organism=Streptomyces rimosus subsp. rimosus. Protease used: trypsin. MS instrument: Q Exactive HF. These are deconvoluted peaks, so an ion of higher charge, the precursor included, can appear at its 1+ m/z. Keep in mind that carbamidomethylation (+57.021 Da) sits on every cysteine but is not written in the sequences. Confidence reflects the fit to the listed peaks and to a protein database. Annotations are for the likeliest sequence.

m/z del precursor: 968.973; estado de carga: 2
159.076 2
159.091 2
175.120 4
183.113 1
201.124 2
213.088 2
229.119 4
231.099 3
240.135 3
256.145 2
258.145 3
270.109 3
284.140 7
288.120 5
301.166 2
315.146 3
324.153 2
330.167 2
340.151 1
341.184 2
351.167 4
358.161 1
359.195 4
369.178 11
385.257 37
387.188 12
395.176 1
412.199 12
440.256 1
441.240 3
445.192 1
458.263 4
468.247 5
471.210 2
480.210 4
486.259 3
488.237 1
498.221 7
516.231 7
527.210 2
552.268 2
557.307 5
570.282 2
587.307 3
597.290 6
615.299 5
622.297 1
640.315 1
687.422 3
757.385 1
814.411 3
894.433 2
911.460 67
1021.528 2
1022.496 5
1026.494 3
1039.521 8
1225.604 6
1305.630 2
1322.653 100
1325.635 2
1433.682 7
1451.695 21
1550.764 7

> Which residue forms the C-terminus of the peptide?
Arginine, i.e. R.

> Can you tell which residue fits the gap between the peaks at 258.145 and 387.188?
The residue mass of glutamate (E) is 129.043, which matches the gap of 129.043.

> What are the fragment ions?
y1 +R at 175.120 | y3 +PL at 385.257 | y5 +GD at 557.307 | y7 +AE at 757.385 | y8 +G at 814.411 | y9 +P at 911.460 | y10 +Q at 1039.521 | y11 +W at 1225.604 | y12 +P at 1322.653 | y13 +E at 1451.695 | y14 +V at 1550.764 | b3 +VGT at 258.145 | b4 +E at 387.188 | b5 +V at 486.259 | b6 +E at 615.299 | b9 +PWQ at 1026.494 | y9-17 at 894.433 | y10-17 at 1022.496 | y12-17 at 1305.630 | y13-18 at 1433.682 | b3-18 at 240.135 | b4-18 at 369.178 | b5-18 at 468.247 | b6-18 at 597.290 | a4 at 359.195 | a5 at 458.263 | a6 at 587.307 | int. GT at 159.076 | int. EV-28 at 201.124 | int. DP at 213.088 | int. EV at 229.119 | int. TE at 231.099 | int. PW-28 at 256.145 | int. GDP at 270.109 | int. PW at 284.140 | int. GTE at 288.120 | int. WQ at 315.146 | int. TEV at 330.167 | int. EVE-18 at 340.151 | int. EVE at 358.161 | int. PWQ at 412.199 | int. PGAEGD at 527.210 | immonium W at 159.091

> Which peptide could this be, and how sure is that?
VGTEVEPWQPGAEGDPLR - confident

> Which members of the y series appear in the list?
y1, y3, y5, y7, y8, y9, y10, y11, y12, y13 and y14.

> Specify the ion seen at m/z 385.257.
That peak, m/z 385.257, is y3: the last 3 residues (PLR), charge 1+.